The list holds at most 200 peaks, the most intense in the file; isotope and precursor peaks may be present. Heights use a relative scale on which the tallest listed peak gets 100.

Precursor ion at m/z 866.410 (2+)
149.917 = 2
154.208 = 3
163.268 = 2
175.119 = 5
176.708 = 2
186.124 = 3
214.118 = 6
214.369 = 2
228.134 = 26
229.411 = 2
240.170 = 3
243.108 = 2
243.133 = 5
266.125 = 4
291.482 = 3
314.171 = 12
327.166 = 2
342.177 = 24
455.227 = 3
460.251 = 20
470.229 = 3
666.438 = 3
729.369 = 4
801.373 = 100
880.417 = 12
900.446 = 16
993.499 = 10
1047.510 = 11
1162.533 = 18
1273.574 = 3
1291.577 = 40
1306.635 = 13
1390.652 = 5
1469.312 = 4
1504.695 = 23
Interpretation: VQNVEDFVPEDGLDR
Probability correct: 99%
Formula: C74H114N20O28 | Calculated mass: 1730.8111 Da | Bond coverage: 9 of 14 | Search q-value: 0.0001 | Protein's organism: Mus musculus | Observed mass: 1730.805 Da | Residues whose order the peaks leave open: V1-Q2, P9-D11, G12-D14
Peak assignments: 175.119: y1 | 186.124: internal NV-CO | 214.118: internal NV | 228.134: b2 | 243.108: internal QN | 342.177: b3 | 460.251: y4 | 801.373: y7 | 900.446: y8 | 1047.510: y9 | 1162.533: y10 | 1273.574: y11-H2O | 1291.577: y11 | 1390.652: y12 | 1504.695: y13

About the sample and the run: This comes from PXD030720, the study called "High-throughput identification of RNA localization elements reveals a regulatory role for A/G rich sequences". Sample species: Mus musculus. Sample conditions: material: RNA pull-down eluate from differentiated neuronal cell lysate; extract: desthiobiotinylated RNA affinity purification. The protease here was trypsin. Acquisition instrument: Q Exactive HF. The software merged each recognised isotope cluster into one peak at charge 1.